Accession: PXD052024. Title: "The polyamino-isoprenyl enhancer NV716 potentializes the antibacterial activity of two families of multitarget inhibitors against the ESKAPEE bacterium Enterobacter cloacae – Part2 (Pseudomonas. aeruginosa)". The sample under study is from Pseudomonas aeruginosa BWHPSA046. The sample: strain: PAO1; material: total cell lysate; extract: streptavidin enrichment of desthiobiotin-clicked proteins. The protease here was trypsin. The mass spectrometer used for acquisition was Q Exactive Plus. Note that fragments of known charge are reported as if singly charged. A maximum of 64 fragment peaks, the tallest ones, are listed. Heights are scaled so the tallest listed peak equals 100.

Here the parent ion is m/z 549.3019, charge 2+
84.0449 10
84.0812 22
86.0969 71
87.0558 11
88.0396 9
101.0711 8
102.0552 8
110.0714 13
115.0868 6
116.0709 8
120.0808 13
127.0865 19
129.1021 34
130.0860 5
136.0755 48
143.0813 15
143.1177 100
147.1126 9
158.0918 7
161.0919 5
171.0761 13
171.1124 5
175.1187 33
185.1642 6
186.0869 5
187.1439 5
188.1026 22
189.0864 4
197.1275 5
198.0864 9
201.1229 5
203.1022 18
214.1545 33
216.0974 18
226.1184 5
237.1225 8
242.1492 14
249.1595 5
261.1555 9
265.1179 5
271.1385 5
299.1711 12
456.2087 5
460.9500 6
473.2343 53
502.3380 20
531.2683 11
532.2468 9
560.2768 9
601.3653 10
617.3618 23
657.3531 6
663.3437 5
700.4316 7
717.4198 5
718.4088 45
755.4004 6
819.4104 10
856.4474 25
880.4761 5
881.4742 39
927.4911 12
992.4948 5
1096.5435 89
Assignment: [Carbamidomethyl]-IAGVNIPDNK (85%)
Theoretical neutral mass: 1096.5877 Da | Mass error: +1.4 ppm | Share of listed intensity explained: 41% | Protein's organism: Pseudomonas aeruginosa
Labelled peaks:
147.1126: y1
261.1555: y2
473.2343: y4
856.4474: y8
927.4911: y9
171.1124: b1
242.1492: b2
299.1711: b3
129.1021: y1-18
130.0860: y1-17
456.2087: y4-17
143.1177: a1
214.1545: a2
271.1385: internal-GVN
84.0812: K-17 immonium
86.0969: L/I immonium
87.0558: N immonium
88.0396: D immonium